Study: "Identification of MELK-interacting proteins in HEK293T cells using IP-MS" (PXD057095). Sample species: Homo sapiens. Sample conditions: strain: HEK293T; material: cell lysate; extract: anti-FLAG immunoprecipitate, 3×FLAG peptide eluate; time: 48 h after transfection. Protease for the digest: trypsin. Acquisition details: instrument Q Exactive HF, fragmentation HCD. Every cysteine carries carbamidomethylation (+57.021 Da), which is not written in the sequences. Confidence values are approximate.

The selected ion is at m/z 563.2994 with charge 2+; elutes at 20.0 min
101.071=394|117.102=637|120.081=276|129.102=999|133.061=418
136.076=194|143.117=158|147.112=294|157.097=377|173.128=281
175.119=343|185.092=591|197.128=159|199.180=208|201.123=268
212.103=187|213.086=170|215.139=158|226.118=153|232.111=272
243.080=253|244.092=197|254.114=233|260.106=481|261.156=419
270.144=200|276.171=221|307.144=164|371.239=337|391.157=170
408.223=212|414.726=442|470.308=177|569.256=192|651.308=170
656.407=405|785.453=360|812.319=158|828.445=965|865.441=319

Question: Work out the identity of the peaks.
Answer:
* 101.071 = imm. Q
* 175.119 = y1
* 185.092 = a2
* 213.086 = b2
* 371.239 = y3
* 470.308 = y4
* 656.407 = y6
* 785.453 = y7

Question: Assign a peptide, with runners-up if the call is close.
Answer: DPQESVVPVR, almost certain, 99%

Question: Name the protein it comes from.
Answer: Inositol 1,4,5-trisphosphate-gated calcium channel ITPR2 (ITPR2, Q14571), residues 790 to 799.